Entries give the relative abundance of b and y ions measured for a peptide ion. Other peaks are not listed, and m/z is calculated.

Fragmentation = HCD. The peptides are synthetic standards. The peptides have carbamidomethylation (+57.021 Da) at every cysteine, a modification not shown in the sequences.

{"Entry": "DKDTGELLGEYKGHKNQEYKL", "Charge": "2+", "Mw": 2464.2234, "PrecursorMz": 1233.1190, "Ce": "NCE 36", "ions": [[244.129,47,"b2"],[260.197,94,"y2"],[359.156,93,"b3"],[423.260,63,"y3"],[460.204,44,"b4"],[517.225,30,"b5"],[552.303,33,"y4"],[646.268,96,"b6"],[680.361,26,"y5"],[759.352,100,"b7"],[772.373,6,"b14++"],[794.404,80,"y6"],[797.405,8,"y13++"],[836.420,17,"b15++"],[853.947,8,"y14++"],[872.436,73,"b8"],[893.442,5,"b16++"],[910.489,12,"y15++"],[922.499,61,"y7"],[929.457,23,"b9"],[957.471,21,"b17++"],[975.010,5,"y16++"],[1003.521,20,"y17++"],[1021.993,49,"b18++"],[1054.045,59,"y18++"],[1058.500,34,"b10"],[1059.558,42,"y8"],[1103.524,64,"b19++"],[1111.558,20,"y19++"],[1116.580,81,"y9"],[1167.572,76,"b20++"],[1175.605,30,"y20++"],[1221.563,15,"b11"],[1244.675,28,"y10"],[1349.658,10,"b12"],[1407.738,11,"y11"]]}

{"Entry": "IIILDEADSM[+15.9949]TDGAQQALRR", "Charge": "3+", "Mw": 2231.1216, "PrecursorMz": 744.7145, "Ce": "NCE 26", "ions": [[175.119,1,"y1"],[227.175,55,"b2"],[340.259,23,"b3"],[450.262,3,"y8++"],[453.344,3,"b4"],[631.817,1,"y11++"],[675.333,9,"y12++"],[732.847,11,"y13++"],[768.365,15,"y14++"],[832.886,19,"y15++"],[890.400,76,"y16++"],[899.517,4,"y8"],[946.942,71,"y17++"],[1003.484,100,"y18++"],[1060.026,6,"y19++"]]}

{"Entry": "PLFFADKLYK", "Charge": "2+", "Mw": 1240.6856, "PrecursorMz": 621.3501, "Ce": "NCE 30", "ions": [[147.113,100,"y1"],[211.144,54,"b2"],[310.176,75,"y2"],[358.213,26,"b3"],[410.224,5,"b7++"],[423.260,73,"y3"],[505.281,7,"b4"],[576.318,11,"b5"],[691.345,41,"b6"],[819.440,83,"b7"],[932.524,89,"b8"],[1095.587,74,"b9"]]}

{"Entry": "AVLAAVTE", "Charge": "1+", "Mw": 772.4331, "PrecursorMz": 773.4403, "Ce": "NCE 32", "ions": [[148.060,3,"y1"],[171.113,25,"b2"],[249.108,32,"y2"],[284.197,65,"b3"],[348.177,5,"y3"],[355.234,92,"b4"],[419.214,3,"y4"],[426.271,100,"b5"],[490.251,2,"y5"],[525.340,13,"b6"],[626.387,4,"b7"]]}

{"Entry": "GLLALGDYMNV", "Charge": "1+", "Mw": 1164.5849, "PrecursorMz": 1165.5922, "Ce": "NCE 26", "ions": [[232.129,17,"y2"],[284.197,28,"b3"],[355.234,86,"b4"],[363.170,18,"y3"],[468.318,42,"b5"],[526.233,15,"y4"],[640.366,46,"b7"],[698.281,33,"y6"],[803.430,100,"b8"],[811.365,58,"y7"],[882.403,35,"y8"],[934.470,69,"b9"],[995.487,23,"y9"],[1048.513,39,"b10"]]}

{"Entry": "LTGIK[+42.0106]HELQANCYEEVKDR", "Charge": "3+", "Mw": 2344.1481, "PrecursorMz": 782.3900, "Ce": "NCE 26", "ions": [[175.119,35,"y1"],[215.139,31,"b2"],[272.160,20,"b3"],[290.146,18,"y2"],[385.245,8,"b4"],[418.241,30,"y3"],[467.771,6,"b8++"],[469.733,15,"y7++"],[517.309,30,"y4"],[531.801,21,"b9++"],[549.748,28,"y8++"],[555.350,7,"b5"],[567.319,19,"b10++"],[606.769,28,"y9++"],[624.341,27,"b11++"],[642.288,27,"y10++"],[646.352,44,"y5"],[692.409,6,"b6"],[704.356,34,"b12++"],[706.317,25,"y11++"],[762.859,20,"y12++"],[775.394,77,"y6"],[821.452,30,"b7"],[827.380,26,"y13++"],[895.910,100,"y14++"],[934.536,32,"b8"],[938.458,84,"y7"],[980.963,76,"y15++"],[1062.594,25,"b9"],[1066.016,81,"y17++"],[1086.026,17,"b18++"],[1098.488,35,"y8"],[1116.539,29,"y18++"],[1133.631,20,"b10"],[1212.531,35,"y9"],[1247.674,22,"b11"],[1283.568,33,"y10"]]}

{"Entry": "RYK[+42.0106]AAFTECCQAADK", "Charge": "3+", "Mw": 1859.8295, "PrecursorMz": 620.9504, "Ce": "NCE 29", "ions": [[147.113,21,"y1"],[245.642,5,"b3++"],[262.140,22,"y2"],[281.161,11,"b4++"],[316.679,13,"b5++"],[333.177,15,"y3"],[404.214,21,"y4"],[426.671,13,"y7++"],[440.737,21,"b7++"],[490.277,11,"b3"],[505.259,3,"b8++"],[532.273,13,"y5"],[541.716,5,"y9++"],[561.314,38,"b4"],[632.352,100,"b5"],[692.303,37,"y6"],[764.837,4,"b12++"],[779.420,65,"b6"],[852.334,63,"y7"],[880.468,18,"b7"],[981.376,34,"y8"],[1009.510,27,"b8"],[1082.424,30,"y9"]]}

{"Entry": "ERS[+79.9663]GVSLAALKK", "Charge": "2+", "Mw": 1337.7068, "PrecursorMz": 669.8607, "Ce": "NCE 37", "ions": [[147.113,65,"y1"],[275.208,100,"y2"],[286.151,28,"b2"],[388.292,22,"y3"],[453.149,12,"b3"],[459.329,18,"y4"],[596.808,10,"b11++"],[609.239,8,"b5"],[730.482,16,"y7"],[809.355,14,"b7"],[880.392,36,"b8"],[951.430,51,"b9"],[1064.514,25,"b10"]]}

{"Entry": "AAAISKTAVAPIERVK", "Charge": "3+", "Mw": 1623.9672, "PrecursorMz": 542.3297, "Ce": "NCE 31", "ions": [[143.081,26,"b2"],[147.113,24,"y1"],[201.645,1,"y3++"],[214.119,22,"b3"],[246.181,3,"y2"],[327.203,5,"b4"],[357.711,2,"b8++"],[371.235,100,"y6++"],[402.282,4,"y3"],[406.753,23,"y7++"],[456.287,3,"y8++"],[531.325,23,"y4"],[542.330,98,"b6"],[606.377,6,"y11++"],[643.377,7,"b7"],[644.409,24,"y5"],[649.893,29,"y12++"],[690.404,3,"b14++"],[706.435,16,"y13++"],[714.414,21,"b8"],[739.938,3,"b15++"],[741.462,96,"y6"],[741.954,33,"y14++"],[777.472,6,"y15++"],[812.499,23,"y7"],[813.483,23,"b9"],[884.520,11,"b10"],[911.567,7,"y8"],[982.604,5,"y9"],[1083.652,7,"y10"]]}

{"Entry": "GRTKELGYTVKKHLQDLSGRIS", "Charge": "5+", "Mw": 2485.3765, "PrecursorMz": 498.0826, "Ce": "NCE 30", "ions": [[106.050,6,"y1"],[110.071,5,"imm H"],[219.134,4,"y2"],[260.148,5,"y5++"],[316.690,1,"y6++"],[343.203,4,"b6++"],[375.235,2,"y3"],[432.257,33,"y4"],[494.291,9,"y13+++"],[494.775,7,"y9++"],[500.288,3,"b13+++"],[503.769,4,"b9++"],[519.289,100,"y5"],[527.974,2,"y14+++"],[537.982,7,"b14+++"],[553.304,3,"b10++"],[563.304,4,"y10++"],[572.315,8,"b5"],[580.669,5,"b15+++"],[582.328,2,"y15+++"],[601.336,6,"y16+++"],[617.351,3,"b11++"],[619.011,38,"b16+++"],[627.352,5,"y11++"],[632.373,9,"y6"],[639.030,4,"y17+++"],[656.706,6,"b17+++"],[740.933,2,"y13++"],[747.400,10,"y7"],[806.470,2,"b14++"]]}

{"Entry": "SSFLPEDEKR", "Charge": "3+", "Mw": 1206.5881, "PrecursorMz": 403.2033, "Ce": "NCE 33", "ions": [[175.071,13,"b2"],[175.119,14,"y1"],[216.632,2,"y3++"],[274.145,1,"y4++"],[303.214,17,"y2"],[322.140,1,"b3"],[338.667,1,"y5++"],[387.193,100,"y6++"],[432.257,12,"y3"],[443.735,6,"y7++"],[547.283,25,"y4"],[676.326,29,"y5"],[773.379,57,"y6"],[886.463,2,"y7"]]}

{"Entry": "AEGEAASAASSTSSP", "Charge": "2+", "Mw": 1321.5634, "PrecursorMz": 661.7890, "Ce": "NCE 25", "ions": [[116.071,100,"y1"],[201.087,14,"b2"],[203.103,41,"y2"],[258.108,11,"b3"],[290.135,4,"y3"],[387.151,10,"b4"],[391.182,2,"y4"],[458.188,9,"b5"],[478.214,2,"y5"],[529.225,18,"b6"],[565.246,4,"y6"],[616.257,9,"b7"],[636.284,4,"y7"],[687.294,13,"b8"],[707.321,3,"y8"],[758.332,18,"b9"],[794.353,4,"y9"],[845.364,10,"b10"],[865.390,2,"y10"],[932.396,4,"b11"],[1033.443,4,"b12"],[1120.475,6,"b13"],[1122.491,1,"y13"],[1207.507,8,"b14"]]}

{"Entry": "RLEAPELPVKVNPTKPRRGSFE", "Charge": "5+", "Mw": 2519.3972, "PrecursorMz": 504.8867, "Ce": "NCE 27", "ions": [[148.060,6,"y1"],[284.166,3,"b5++"],[295.129,2,"y2"],[348.687,2,"b6++"],[399.235,8,"b3"],[470.272,28,"b4"],[505.951,4,"y13+++"],[538.974,3,"y14+++"],[571.325,100,"y15+++"],[587.820,2,"y10++"],[609.020,17,"y16+++"],[644.841,3,"y11++"],[652.034,7,"y17+++"],[684.385,5,"y18+++"],[694.376,7,"y12++"],[696.367,31,"b6"],[758.423,11,"y13++"],[807.957,3,"y14++"],[809.452,4,"b7"],[856.484,2,"y15++"]]}

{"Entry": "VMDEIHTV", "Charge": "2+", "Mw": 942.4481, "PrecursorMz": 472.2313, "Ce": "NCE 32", "ions": [[110.071,65,"imm H"],[118.086,11,"y1"],[219.134,15,"y2"],[231.116,20,"b2"],[346.143,6,"b3"],[356.193,100,"y3"],[422.697,2,"y7++"],[469.277,22,"y4"],[713.346,79,"y6"],[826.376,23,"b7"],[844.387,47,"y7"]]}